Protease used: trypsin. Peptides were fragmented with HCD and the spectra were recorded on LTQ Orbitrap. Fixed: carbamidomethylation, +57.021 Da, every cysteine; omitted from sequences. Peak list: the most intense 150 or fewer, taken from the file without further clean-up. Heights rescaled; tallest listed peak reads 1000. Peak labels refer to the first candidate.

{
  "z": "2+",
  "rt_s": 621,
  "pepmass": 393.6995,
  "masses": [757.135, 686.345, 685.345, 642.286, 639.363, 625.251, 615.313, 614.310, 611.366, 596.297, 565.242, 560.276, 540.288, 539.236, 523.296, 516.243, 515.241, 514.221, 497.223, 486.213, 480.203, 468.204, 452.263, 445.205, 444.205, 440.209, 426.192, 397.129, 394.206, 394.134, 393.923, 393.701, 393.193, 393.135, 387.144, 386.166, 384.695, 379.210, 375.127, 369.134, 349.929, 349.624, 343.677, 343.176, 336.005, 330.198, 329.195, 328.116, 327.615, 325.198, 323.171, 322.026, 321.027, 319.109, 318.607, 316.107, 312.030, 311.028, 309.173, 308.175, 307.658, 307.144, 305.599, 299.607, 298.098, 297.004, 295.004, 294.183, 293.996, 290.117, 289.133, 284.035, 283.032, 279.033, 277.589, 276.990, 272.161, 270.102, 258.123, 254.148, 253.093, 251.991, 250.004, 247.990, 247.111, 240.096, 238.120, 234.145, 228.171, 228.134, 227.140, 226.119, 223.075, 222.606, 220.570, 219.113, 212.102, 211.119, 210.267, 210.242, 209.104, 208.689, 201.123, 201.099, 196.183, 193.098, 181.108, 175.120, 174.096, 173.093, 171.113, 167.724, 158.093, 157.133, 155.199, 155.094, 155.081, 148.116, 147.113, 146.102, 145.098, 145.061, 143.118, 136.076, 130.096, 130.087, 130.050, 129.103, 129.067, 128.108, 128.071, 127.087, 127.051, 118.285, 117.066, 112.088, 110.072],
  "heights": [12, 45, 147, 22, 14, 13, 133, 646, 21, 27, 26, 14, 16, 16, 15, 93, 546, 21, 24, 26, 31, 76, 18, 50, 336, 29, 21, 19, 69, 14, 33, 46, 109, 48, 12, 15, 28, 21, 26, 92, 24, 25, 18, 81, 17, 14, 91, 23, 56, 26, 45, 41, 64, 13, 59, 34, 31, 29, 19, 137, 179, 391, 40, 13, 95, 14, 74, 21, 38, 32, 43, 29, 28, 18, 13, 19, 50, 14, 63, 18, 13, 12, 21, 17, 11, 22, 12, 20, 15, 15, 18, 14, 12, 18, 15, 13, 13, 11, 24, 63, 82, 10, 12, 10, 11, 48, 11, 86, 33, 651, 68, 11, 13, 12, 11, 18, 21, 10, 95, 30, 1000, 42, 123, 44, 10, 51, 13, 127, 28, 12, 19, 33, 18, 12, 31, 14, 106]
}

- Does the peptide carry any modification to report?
  No, none.

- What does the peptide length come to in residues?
  The peptide is 7 residues long.

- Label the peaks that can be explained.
  147.11 = y1; 307.14 = y2; 444.21 = y3; 515.24 = y4; 258.12 = y4^2; 614.31 = y5; 307.66 = y5^2; 685.35 = y6; 343.18 = y6^2; 173.09 = b2; 272.16 = b3; 129.10 = y1-H2O; 130.09 = y1-NH3; 289.13 = y2-H2O; 290.12 = y2-NH3; 426.19 = y3-H2O; 155.08 = b2-H2O; 254.15 = b3-H2O; 145.10 = a2; 384.70 = parent-H2O^2; 393.70 = parent^2; 143.12 = int(AV-CO); 171.11 = int(AV); 181.11 = int(AH-CO); 209.10 = int(AH); 270.10 = int(HC-CO); 298.10 = int(HC); 369.13 = int(AHC); 379.21 = int(AVAH); 468.20 = int(VAHC); 110.07 = immonium H; 146.10 = a2 M+1; 148.12 = y1 M+1; 174.10 = b2 M+1; 343.68 = y6^2 M+1; 445.21 = y3 M+1; 516.24 = y4 M+1; 615.31 = y5 M+1; 686.35 = y6 M+1

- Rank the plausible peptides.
  * TAVAHCK	99%